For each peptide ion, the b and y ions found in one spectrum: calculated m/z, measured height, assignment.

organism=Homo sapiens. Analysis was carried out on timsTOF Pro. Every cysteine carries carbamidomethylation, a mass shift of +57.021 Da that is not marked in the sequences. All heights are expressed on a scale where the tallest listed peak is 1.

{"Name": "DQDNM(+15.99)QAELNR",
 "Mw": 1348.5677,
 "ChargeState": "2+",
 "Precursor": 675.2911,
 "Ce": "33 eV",
 "peak_list": {"289.162": [0.73, "y2"],"359.120": [0.53, "b3"],"473.163": [0.65, "b4"],"531.289": [0.54, "y4"],"602.326": [1.00, "y5"],"620.198": [0.35, "b5"],"730.384": [0.63, "y6"],"877.420": [0.29, "y7"],"991.463": [0.45, "y8"],"1106.490": [0.48, "y9"]}}

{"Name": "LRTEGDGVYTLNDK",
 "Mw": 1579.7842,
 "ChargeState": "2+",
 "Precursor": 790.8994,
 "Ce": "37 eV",
 "peak_list": {"376.183": [1.00, "y3"],"590.314": [0.31, "y5"],"672.331": [0.39, "b6"],"753.378": [0.50, "y6"],"828.421": [0.27, "b8"],"909.468": [0.22, "y8"],"1092.532": [0.27, "b10"],"1205.616": [0.24, "b11"]}}

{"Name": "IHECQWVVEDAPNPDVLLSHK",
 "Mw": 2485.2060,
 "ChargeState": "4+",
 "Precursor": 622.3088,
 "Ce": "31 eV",
 "peak_list": {"380.193": [0.39, "b3"],"427.684": [0.72, "b6++"],"454.764": [0.61, "y8++"],"540.224": [1.00, "b4"],"560.311": [0.68, "y10++"],"595.830": [0.98, "y11++"],"597.372": [0.60, "y5"],"653.344": [0.49, "y12++"],"668.282": [0.38, "b5"],"684.306": [0.42, "b11++"],"696.440": [0.49, "y6"],"767.399": [0.76, "y14++"],"816.933": [0.74, "y15++"],"854.361": [0.40, "b6"],"908.520": [0.62, "y8"],"953.430": [0.31, "b7"],"1022.563": [0.53, "y9"],"1052.498": [0.15, "b8"],"1119.616": [0.49, "y10"],"1190.653": [0.89, "y11"]}}

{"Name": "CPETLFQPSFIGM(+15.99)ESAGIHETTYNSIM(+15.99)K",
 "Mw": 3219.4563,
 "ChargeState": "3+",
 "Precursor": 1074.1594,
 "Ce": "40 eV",
 "peak_list": {"488.181": [0.50, "b4"],"748.333": [0.77, "b6"],"876.392": [0.87, "b7"],"950.924": [0.69, "y17++"],"1007.466": [0.59, "y18++"],"1173.043": [0.94, "y21++"],"1239.567": [0.58, "y10"],"1310.607": [1.00, "y23++"]}}

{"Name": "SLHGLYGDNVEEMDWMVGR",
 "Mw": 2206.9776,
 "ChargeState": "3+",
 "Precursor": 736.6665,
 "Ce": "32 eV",
 "peak_list": {"338.182": [0.54, "b3"],"395.204": [0.31, "b4"],"422.203": [0.74, "b8++"],"447.702": [0.57, "y7++"],"462.249": [0.49, "y4"],"479.225": [1.00, "b9++"],"508.288": [0.27, "b5"],"528.759": [0.80, "b10++"],"593.280": [0.73, "b11++"],"648.329": [0.80, "y5"],"657.802": [0.52, "b12++"],"671.351": [0.61, "b6"],"728.373": [0.18, "b7"],"763.356": [0.24, "y6"],"780.835": [0.53, "b14++"],"843.400": [0.54, "b8"],"873.875": [0.36, "b15++"],"894.396": [0.47, "y7"],"939.395": [0.51, "b16++"],"957.442": [0.42, "b9"],"1023.439": [0.27, "y8"],"1056.511": [0.25, "b10"],"1152.481": [0.34, "y9"],"1185.553": [0.35, "b11"],"1314.596": [0.30, "b12"],"1560.663": [0.48, "b14"]}}

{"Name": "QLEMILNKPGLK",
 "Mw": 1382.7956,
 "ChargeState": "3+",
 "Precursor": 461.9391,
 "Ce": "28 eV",
 "peak_list": {"242.150": [0.35, "b2"],"260.197": [0.37, "y2"],"317.218": [0.27, "y3"],"328.708": [0.36, "y6++"],"371.193": [0.28, "b3"],"385.250": [0.84, "y7++"],"414.271": [0.80, "y4"],"441.792": [0.33, "y8++"],"502.233": [0.33, "b4"],"507.312": [0.17, "y9++"],"542.366": [0.48, "y5"],"562.810": [0.33, "b10++"],"571.834": [0.24, "y10++"],"615.317": [0.25, "b5"],"656.409": [1.00, "y6"],"769.493": [0.63, "y7"],"882.577": [0.31, "y8"],"1013.618": [0.07, "y9"]}}

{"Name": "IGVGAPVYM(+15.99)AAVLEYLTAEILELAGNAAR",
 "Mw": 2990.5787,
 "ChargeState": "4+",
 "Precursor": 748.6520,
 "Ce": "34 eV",
 "peak_list": {"431.236": [1.00, "y4"],"488.258": [0.72, "y5"],"514.298": [0.77, "y10++"],"559.295": [0.59, "y6"],"672.379": [0.70, "y7"],"801.421": [0.37, "y8"],"914.505": [0.67, "y9"],"1027.589": [0.37, "y10"],"1156.632": [0.16, "y11"]}}

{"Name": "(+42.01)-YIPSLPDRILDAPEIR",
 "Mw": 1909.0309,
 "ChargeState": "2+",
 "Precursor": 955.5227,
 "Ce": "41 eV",
 "peak_list": {"288.203": [1.00, "y2"],"700.362": [0.56, "y6"],"713.387": [0.52, "b6"],"813.446": [0.59, "y7"],"926.531": [0.89, "y8"],"1097.599": [0.28, "b9"],"1197.659": [0.83, "y10"],"1325.710": [0.67, "b11"]}}

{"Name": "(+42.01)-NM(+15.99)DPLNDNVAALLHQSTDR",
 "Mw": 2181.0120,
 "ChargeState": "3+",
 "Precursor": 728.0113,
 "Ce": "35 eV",
 "peak_list": {"391.194": [0.69, "y3"],"556.296": [0.39, "y10++"],"606.284": [0.68, "y5"],"743.343": [0.81, "y6"],"777.387": [0.82, "y14++"],"856.427": [0.47, "y7"],"882.455": [1.00, "y16++"],"939.969": [0.71, "y17++"],"946.944": [0.93, "b17++"],"1040.548": [0.44, "y9"]}}

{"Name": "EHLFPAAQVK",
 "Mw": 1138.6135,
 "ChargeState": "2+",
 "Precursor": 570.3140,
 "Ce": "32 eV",
 "peak_list": {"267.109": [0.40, "b2"],"380.193": [0.75, "b3"],"445.277": [0.30, "y4"],"516.314": [0.32, "y5"],"527.261": [0.38, "b4"],"613.367": [1.00, "y6"],"695.351": [0.35, "b6"],"760.435": [0.30, "y7"],"766.388": [0.37, "b7"],"873.519": [0.51, "y8"],"894.447": [0.33, "b8"]}}

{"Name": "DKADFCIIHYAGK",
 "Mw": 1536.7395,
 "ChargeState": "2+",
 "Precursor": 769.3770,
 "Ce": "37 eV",
 "peak_list": {"438.235": [0.74, "y4"],"575.294": [0.69, "y5"],"577.262": [1.00, "b5"],"737.292": [0.87, "b6"],"801.462": [0.90, "y7"],"850.376": [0.71, "b7"],"963.460": [0.77, "b8"],"1223.588": [0.79, "y10"]}}